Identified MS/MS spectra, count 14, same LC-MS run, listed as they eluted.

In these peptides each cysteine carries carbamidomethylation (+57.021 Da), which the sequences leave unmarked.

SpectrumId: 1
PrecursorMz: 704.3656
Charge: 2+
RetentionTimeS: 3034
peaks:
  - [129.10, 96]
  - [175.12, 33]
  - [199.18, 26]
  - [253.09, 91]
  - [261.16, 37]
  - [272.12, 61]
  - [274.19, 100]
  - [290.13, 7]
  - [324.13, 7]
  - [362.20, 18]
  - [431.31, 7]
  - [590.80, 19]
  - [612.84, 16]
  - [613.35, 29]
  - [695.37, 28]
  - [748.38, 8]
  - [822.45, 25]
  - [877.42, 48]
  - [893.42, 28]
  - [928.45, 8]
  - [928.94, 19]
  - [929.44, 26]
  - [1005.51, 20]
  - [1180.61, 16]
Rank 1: STTLKEASEVTNK
ID confidence: 90%
What each peak is:
y2 261.16
y3 362.20
y7 748.38
y8 877.42
y9 1005.51
b3 290.13
y1-H2O 129.10
b3-H2O 272.12
b9-H2O 929.44
parent-H2O^2 695.37

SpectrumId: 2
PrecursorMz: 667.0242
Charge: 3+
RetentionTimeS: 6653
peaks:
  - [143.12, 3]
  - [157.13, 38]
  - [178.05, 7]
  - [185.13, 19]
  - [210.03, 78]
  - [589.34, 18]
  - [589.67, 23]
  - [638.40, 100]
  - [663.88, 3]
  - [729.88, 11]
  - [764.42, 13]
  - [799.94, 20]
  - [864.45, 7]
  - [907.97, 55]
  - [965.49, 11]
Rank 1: ALSEANSLIINSQTRPER
ID confidence: 90%
What each peak is:
y11^2 663.88
y13^2 764.42
y15^2 864.45
y16^2 907.97
b2 185.13
b15^2 799.94
a2 157.13

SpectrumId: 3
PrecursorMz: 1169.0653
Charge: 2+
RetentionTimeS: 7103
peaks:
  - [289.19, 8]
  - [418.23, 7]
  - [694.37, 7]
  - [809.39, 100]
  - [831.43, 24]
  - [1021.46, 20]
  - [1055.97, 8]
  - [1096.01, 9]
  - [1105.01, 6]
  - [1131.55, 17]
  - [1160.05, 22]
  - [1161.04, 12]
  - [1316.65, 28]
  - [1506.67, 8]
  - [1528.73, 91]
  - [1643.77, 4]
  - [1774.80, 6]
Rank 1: KVATYMDPDGKGQDWNLEAAK
ID confidence: 99%
What each peak is:
y3 289.19
y4 418.23
y7 831.43
y10 1131.55
y12 1316.65
y14 1528.73
y15 1643.77
y16 1774.80
y20^2 1105.01
b6 694.37
b7 809.39
b9 1021.46
b14 1506.67
b20^2 1096.01
parent-H2O^2 1160.05

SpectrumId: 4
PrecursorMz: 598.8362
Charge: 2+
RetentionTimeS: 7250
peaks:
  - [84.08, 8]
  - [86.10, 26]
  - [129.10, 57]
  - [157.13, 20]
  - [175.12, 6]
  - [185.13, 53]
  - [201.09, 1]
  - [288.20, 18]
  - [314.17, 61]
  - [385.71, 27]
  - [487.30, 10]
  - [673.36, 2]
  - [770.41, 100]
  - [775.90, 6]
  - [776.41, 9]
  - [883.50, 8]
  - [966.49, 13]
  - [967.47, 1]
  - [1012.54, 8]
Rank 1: LAELPADLQAR
ID confidence: 99%
What each peak is:
y1 175.12
y4 487.30
y6 673.36
y7 770.41
y7^2 385.71
y8 883.50
y9 1012.54
b2 185.13
b3 314.17
a2 157.13
int(AE) 201.09
imm. L/I 86.10

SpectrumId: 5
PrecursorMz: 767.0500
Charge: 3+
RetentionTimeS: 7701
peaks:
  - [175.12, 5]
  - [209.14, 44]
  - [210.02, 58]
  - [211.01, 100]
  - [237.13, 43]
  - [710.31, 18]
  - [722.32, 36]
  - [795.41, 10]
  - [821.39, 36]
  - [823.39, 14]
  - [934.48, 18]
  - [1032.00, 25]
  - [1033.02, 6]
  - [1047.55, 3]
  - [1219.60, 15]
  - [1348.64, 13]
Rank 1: HVADTADIKEGDLLVSSGMGQR
ID confidence: 90%
What each peak is:
y1 175.12
y7 722.32
y8 821.39
y9 934.48
y10 1047.55
y12 1219.60
y13 1348.64
y15^2 795.41
y20^2 1032.00
b2 237.13
b7 710.31
b8 823.39
a2 209.14

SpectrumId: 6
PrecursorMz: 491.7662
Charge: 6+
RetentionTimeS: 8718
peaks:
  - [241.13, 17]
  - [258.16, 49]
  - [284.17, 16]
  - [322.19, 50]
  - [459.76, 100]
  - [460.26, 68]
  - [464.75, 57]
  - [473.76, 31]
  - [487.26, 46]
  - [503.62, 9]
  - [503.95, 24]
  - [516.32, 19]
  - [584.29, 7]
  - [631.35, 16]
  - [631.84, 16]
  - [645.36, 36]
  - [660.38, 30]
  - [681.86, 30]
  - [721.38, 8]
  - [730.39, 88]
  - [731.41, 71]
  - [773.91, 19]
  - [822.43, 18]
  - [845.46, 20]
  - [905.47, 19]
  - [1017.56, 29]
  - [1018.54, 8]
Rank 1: IAHPLAGANTAWVPSPTAATLHALHYHK
ID confidence: 99%
What each peak is:
y2 284.17
y4 584.29
y7 905.47
y8 1018.54
y11^2 631.35
y12^2 681.86
y13^2 730.39
y13^3 487.26
y14^2 773.91
y15^2 822.43
b3 322.19
b7 660.38
b8 731.41
b9 845.46
b10^2 473.76
b11 1017.56
y13-H2O^2 721.38
b10-H2O^2 464.75

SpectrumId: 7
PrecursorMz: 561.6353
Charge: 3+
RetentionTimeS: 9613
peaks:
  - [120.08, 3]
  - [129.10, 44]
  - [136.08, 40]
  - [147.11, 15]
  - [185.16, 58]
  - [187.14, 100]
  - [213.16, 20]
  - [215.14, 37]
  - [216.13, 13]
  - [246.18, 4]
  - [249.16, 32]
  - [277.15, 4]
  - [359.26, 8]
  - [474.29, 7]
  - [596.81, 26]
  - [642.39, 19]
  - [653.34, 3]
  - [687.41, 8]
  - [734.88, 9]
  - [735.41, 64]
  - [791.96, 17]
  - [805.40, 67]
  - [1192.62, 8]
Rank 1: TLYIATSKPWEFAR
ID confidence: 90%
What each peak is:
y6 805.40
y10 1192.62
y10^2 596.81
y11^2 653.34
y12^2 734.88
b2 215.14
a2 187.14
int(SK) 216.13
int(LY-CO) 249.16
int(LY) 277.15
imm. F 120.08
imm. Y 136.08

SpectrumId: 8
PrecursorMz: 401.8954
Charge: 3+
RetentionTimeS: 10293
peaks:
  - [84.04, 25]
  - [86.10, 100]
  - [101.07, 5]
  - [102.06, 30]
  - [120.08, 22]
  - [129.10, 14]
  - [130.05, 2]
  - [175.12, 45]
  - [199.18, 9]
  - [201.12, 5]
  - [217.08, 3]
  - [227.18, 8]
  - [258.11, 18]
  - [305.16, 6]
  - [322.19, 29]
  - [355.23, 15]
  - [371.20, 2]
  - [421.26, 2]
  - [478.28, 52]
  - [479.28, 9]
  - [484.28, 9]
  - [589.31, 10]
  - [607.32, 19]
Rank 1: IIQELEGVFR
ID confidence: 99%
What each peak is:
y1 175.12
y2 322.19
y3 421.26
y4 478.28
y5 607.32
b2 227.18
b3 355.23
b4 484.28
y2-NH3 305.16
y5-H2O 589.31
a2 199.18
int(QE) 258.11
imm. E-H2O 84.04
imm. L/I 86.10
imm. Q 101.07
imm. E 102.06
imm. F 120.08

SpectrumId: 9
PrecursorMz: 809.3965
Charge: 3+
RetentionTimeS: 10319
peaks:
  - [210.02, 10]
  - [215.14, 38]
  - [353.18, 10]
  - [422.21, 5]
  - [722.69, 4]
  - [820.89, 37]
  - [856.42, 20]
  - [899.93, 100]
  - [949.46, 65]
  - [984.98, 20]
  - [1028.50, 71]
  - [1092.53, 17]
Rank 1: EIQSAVSAGVMGMDKFSEEVRR
ID confidence: 90%
What each peak is:
y14^2 820.89
y15^2 856.42
y16^2 899.93
y17^2 949.46
y18^2 984.98
y19^2 1028.50
y20^2 1092.53
b3-H2O 353.18
a2 215.14

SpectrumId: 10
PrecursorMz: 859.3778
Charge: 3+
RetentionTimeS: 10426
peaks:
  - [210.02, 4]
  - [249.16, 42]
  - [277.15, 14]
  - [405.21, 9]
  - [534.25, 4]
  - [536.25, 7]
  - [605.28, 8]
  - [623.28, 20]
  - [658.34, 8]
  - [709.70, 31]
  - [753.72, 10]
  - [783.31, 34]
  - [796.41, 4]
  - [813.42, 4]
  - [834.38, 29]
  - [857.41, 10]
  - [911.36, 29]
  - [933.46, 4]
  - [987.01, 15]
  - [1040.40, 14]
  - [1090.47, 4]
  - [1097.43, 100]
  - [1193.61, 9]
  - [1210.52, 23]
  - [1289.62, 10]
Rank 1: IYPYDENTLEQLGEQCSMTER
ID confidence: 90%
What each peak is:
y3 405.21
y4 536.25
y5 623.28
y6 783.31
y7 911.36
y8 1040.40
y9 1097.43
y10 1210.52
b2 277.15
y5-H2O 605.28
a2 249.16

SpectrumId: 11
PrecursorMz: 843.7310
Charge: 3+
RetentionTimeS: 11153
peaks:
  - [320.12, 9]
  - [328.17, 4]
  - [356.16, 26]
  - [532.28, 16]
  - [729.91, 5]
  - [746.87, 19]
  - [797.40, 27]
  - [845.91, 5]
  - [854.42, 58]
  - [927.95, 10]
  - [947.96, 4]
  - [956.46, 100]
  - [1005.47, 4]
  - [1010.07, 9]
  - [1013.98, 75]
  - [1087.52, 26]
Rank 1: (pyro)-QMIFDGFNTSNEVGRTEAVSTSR
ID confidence: 90%
What each peak is:
y10^2 532.28
y14^2 746.87
y15^2 797.40
y16^2 854.42
y17^2 927.95
y18^2 956.46
y19^2 1013.98
y20^2 1087.52
b3 356.16
y16-NH3^2 845.91
y19-NH3^2 1005.47
a3 328.17
int(FDG) 320.12

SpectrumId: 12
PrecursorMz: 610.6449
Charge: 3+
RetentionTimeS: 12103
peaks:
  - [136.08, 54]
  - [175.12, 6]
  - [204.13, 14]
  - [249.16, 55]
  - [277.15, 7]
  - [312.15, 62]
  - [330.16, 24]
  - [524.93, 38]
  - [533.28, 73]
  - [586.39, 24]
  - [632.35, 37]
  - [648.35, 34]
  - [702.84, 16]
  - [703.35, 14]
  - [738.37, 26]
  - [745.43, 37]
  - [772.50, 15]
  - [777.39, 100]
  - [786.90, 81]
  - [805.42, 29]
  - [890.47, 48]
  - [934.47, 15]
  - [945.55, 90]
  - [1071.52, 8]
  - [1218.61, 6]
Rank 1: SGIPASVFHEGMSILER
ID confidence: 99%
What each peak is:
y1 175.12
y7 805.42
y8 934.47
y9 1071.52
y10 1218.61
y12^2 702.84
y13^2 738.37
y14^2 786.90
y14^3 524.93
Probable second peptide in the scan: YLSLLVPFNR (2+, m/z 611.35): b2 277.15, y4 533.28, y5 632.35, y6 745.43, y8 945.55

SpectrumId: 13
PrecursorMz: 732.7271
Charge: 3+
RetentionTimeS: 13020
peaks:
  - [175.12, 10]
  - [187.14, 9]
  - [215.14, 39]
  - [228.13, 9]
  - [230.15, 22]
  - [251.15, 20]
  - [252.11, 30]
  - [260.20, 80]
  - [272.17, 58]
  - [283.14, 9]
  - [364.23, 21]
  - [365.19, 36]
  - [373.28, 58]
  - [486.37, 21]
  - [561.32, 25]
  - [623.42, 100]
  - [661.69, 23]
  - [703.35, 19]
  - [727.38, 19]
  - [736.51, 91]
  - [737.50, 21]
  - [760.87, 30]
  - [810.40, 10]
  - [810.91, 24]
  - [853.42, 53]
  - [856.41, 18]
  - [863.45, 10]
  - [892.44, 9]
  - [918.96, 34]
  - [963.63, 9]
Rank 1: LTKQDMEDASNNLIHIILK
ID confidence: 90%
What each peak is:
y2 260.20
y3 373.28
y3^2 187.14
y4 486.37
y5 623.42
y6 736.51
y8 963.63
y15^2 863.45
b2 215.14
y16-NH3^2 918.96
int(NL) 228.13
int(TK) 230.15
int(IH) 251.15

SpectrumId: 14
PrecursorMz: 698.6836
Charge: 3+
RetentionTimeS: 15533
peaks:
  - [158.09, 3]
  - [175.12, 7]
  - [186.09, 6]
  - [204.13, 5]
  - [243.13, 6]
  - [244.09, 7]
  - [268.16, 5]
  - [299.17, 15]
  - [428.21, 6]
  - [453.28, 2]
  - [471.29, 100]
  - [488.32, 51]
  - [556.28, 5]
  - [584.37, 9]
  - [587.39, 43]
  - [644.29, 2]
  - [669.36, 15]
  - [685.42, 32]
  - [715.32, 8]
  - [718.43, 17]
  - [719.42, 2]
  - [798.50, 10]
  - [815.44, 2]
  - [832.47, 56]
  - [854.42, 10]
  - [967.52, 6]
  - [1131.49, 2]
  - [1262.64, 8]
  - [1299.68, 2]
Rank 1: MGTGLAMAVDDSINMVSLLR
ID confidence: 90%
What each peak is:
y1 175.12
y4 488.32
y5 587.39
y6 718.43
y7 832.47
y11 1262.64
y1-NH3 158.09
y4-NH3 471.29
y7-NH3 815.44
b7-H2O 644.29
b8-H2O 715.32
Probable second peptide in the scan: NALEQLGQIVADQLENGAEITLPGIGK (4+, m/z 698.63): b2 186.09, y2 204.13, b3 299.17, b4 428.21, b6 669.36, y7 685.42, y8 798.50, b9 967.52

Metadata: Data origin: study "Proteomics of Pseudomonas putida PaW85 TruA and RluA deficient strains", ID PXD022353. The origin of the sample is Pseudomonas putida KT2440. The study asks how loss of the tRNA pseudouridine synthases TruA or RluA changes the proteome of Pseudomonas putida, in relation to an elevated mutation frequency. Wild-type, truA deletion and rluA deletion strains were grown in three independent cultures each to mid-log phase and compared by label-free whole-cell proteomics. Cells grown in M9 glucose + casamino acids to mid-log (OD580 ~1.0); whole-cell proteome trypsin digested; label-free LC-MS/MS on Agilent 1200 nanoLC with LTQ Orbitrap XL; MaxQuant/Perseus quantification. Experimental condition: strain: PaW85 (KT2440 isogenic); material: whole cells; genotype: rluA deletion; medium: M9 glucose + casamino acids; time: mid-log phase. Protease for the digest: trypsin. For these measurements the instrument was LTQ Orbitrap XL.